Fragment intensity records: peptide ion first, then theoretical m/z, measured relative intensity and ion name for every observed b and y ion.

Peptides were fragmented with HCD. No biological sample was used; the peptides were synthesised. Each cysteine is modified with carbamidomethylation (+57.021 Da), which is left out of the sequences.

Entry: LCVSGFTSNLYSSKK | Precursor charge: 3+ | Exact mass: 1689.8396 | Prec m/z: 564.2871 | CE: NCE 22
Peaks
147.113 | 1 y1
274.122 | 30 b2
275.208 | 1 y2
306.671 | 1 y5^2
362.240 | 1 y3
363.213 | 1 y6^2
373.190 | 5 b3
420.235 | 1 y7^2
449.272 | 2 y4
460.222 | 1 b4
463.751 | 2 y8^2
514.275 | 2 y9^2
517.244 | 1 b5
587.809 | 1 y10^2
612.335 | 6 y5
616.320 | 8 y11^2
659.836 | 43 y12^2
664.312 | 2 b6
709.370 | 100 y13^2
725.419 | 2 y6
765.360 | 1 b7
772.874 | 1 b14^2
789.385 | 31 y14^2
839.462 | 2 y7
852.392 | 1 b8
926.494 | 2 y8
966.435 | 1 b9
1027.542 | 1 y9
1079.519 | 1 b10
1231.632 | 1 y11
1318.664 | 1 y12

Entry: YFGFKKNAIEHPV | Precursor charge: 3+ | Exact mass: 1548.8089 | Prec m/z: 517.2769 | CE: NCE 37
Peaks
118.086 | 1 y1
215.139 | 100 y2
311.139 | 5 b2
352.198 | 9 y3
368.160 | 3 b3
454.253 | 1 y8^2
481.241 | 4 y4
518.301 | 4 y9^2
591.835 | 2 y10^2
594.325 | 3 y5
620.346 | 8 y11^2
665.362 | 5 y6
668.346 | 1 b11^2
693.880 | 4 y12^2
779.405 | 5 y7
885.462 | 1 b7
907.500 | 6 y8
956.499 | 1 b8
1035.595 | 2 y9

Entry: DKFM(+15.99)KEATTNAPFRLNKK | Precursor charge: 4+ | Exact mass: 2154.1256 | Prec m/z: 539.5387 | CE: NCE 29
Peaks
147.113 | 50 y1
244.129 | 27 b2
275.208 | 6 y2
333.668 | 5 b5^2
391.198 | 8 b3
396.900 | 3 y10^3
398.189 | 29 b6^2
430.582 | 4 y11^3
433.707 | 15 b7^2
451.782 | 22 y7^2
484.231 | 5 b8^2
487.301 | 13 y8^2
497.276 | 6 y13^3
538.233 | 16 b4
544.322 | 38 y9^2
588.986 | 17 y15^3
591.777 | 8 b10^2
594.846 | 56 y10^2
627.295 | 4 b11^2
638.008 | 100 y16^3
645.370 | 65 y11^2
666.328 | 12 b5
670.347 | 16 b17^3
680.888 | 65 y12^2
745.410 | 31 y13^2
809.457 | 17 y14^2
883.948 | 8 b15^2
902.557 | 14 y7

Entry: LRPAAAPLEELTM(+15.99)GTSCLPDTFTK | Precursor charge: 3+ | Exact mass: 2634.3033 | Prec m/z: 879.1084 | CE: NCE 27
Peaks
147.113 | 8 y1
248.160 | 13 y2
270.192 | 13 b2
339.208 | 5 b7^2
395.229 | 15 y3
395.750 | 4 b8^2
460.272 | 9 b9^2
496.277 | 18 y4
509.319 | 8 b5
524.793 | 29 b10^2
580.357 | 35 b6
581.335 | 17 b11^2
585.279 | 3 y10^2
611.304 | 6 y5
631.859 | 27 b12^2
687.307 | 12 y12^2
705.376 | 12 b13^2
708.356 | 100 y6
733.887 | 12 b14^2
737.831 | 18 y13^2
790.493 | 14 b8
794.373 | 3 y14^2
821.440 | 25 y7
827.927 | 8 b16^2
907.942 | 8 b17^2
919.536 | 22 b9
923.416 | 3 y16^2
964.484 | 8 b18^2
981.471 | 25 y8
1028.484 | 7 y18^2
1048.579 | 49 b10
1068.503 | 47 y9
1070.524 | 6 b20^2
1121.048 | 4 b21^2
1161.663 | 32 b11
1169.551 | 16 y10
1194.582 | 3 b22^2
1226.572 | 58 y11
1262.710 | 13 b12
1373.608 | 21 y12
1409.746 | 7 b13
1466.767 | 4 b14
1474.655 | 15 y13
1587.739 | 2 y14